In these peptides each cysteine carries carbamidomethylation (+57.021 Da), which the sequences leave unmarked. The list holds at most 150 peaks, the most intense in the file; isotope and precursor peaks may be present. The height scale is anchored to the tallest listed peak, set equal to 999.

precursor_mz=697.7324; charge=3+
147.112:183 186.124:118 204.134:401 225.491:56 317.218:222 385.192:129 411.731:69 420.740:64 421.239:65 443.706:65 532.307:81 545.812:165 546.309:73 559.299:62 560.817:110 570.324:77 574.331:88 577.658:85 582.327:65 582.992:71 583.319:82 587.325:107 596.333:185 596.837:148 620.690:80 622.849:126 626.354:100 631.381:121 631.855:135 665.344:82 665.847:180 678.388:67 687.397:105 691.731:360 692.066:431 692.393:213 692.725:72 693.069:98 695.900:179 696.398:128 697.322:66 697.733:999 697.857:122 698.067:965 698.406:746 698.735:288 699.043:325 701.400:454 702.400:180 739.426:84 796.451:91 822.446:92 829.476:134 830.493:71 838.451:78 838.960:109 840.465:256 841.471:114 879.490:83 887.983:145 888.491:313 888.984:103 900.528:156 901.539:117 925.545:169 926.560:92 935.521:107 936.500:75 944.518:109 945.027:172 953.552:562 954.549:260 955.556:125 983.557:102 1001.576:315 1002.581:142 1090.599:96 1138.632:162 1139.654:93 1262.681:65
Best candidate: AANRVNITIHTAKPGMVIGK
Match confidence: 99%
Other contenders: n/a
Mods: none | Mass error: -1.4 ppm | Backbone bonds with an ion: 11 of 19 | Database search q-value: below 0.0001 | From protein: Small ribosomal subunit protein uS3 (rpsC, A0ABM5M3U0) | Organism: Bacillus atrophaeus | Observed mass: 2090.175 Da
Assigned peaks:
- y1, 147.112
- y2, 204.134
- y3, 317.218
- y7, 701.400
- y9, 900.528
- y10, 1001.576
- y11, 1138.632
- y12(2+), 626.354
- b7, 739.426
- b8, 840.465
- b8(2+), 420.740
- b9, 953.552
- b10, 1090.599
- b10(2+), 545.812
- b11(2+), 596.333
- b12, 1262.681
- b12(2+), 631.855
- b13(2+), 695.900
- b16(2+), 838.451
- b17(2+), 887.983
- b18(2+), 944.518
- y2-H2O, 186.124
- y6-NH3, 587.325
- y10-H2O, 983.557
- y11-H2O(2+), 560.817
- b8-H2O, 822.446
- b8-H2O(2+), 411.731
- b12-H2O(2+), 622.849
- b13-NH3(2+), 687.397
- b17-NH3(2+), 879.490
- b18-H2O(2+), 935.521
- parent-H2O(3+), 691.731
- parent(3+), 697.733
- int. PGMV, 385.192
- b8(2+) iso1, 421.239
- b10(2+) iso1, 546.309
- b11(2+) iso1, 596.837
- parent-H2O(3+) iso1, 692.066
- b13(2+) iso1, 696.398
- parent(3+) iso1, 698.067
- parent(3+) iso2, 698.406
- parent(3+) iso3, 698.735
- y7 iso1, 702.400
- b16(2+) iso1, 838.960
- b8 iso1, 841.471
- y9 iso1, 901.539
- b18(2+) iso1, 945.027
- b9 iso1, 954.549
- b9 iso2, 955.556
- y10 iso1, 1002.581

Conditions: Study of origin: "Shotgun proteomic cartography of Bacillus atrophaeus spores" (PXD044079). The sample comes from Bacillus atrophaeus ATCC 9372. Experimental condition: strain: ATCC 9372; material: spores; extract: SDS-PAGE single band, trypsin digest. Proteolysis: trypsin. Acquisition was done on Q Exactive HF.